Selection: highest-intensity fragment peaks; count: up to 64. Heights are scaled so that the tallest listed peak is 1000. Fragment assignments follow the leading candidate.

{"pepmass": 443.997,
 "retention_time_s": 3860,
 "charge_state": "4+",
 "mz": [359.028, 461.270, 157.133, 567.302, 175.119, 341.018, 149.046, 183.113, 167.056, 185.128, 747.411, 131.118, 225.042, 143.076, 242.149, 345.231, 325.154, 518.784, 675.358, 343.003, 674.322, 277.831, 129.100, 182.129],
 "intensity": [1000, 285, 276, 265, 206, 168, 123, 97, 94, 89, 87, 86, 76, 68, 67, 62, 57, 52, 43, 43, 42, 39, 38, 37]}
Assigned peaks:
y1 175.12
y7++ 461.27
y8++ 518.78
y9++ 567.30
b2 185.13
a2 157.13
Leading candidate: ALLQVDPDFRDSLKR [90%]
Mods: none
Formula: C78H129N23O24
Calculated monoisotopic mass: 1771.9581 Da
Backbone bonds with an ion: 5 of 14
Taxon: Streptococcus pneumoniae

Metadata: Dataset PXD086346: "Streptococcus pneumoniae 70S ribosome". This one is from Streptococcus pneumoniae TIGR4. The study checks for ribosomal protein bL27 and its N-terminal processing in purified 70S ribosomes of Streptococcus pneumoniae. Ribosomes from wild-type TIGR4 are compared with those from a TIGR4 mutant lacking the Prp protease, one run each. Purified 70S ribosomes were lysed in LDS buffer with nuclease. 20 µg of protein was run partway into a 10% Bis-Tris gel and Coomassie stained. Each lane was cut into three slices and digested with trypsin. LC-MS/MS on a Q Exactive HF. Recorded for this sample: strain: TIGR4; material: purified 70S ribosome; genotype: wild type; extract: in-gel trypsin digest, three gel slices. Proteolytic enzyme: trypsin. MS used: Q Exactive HF.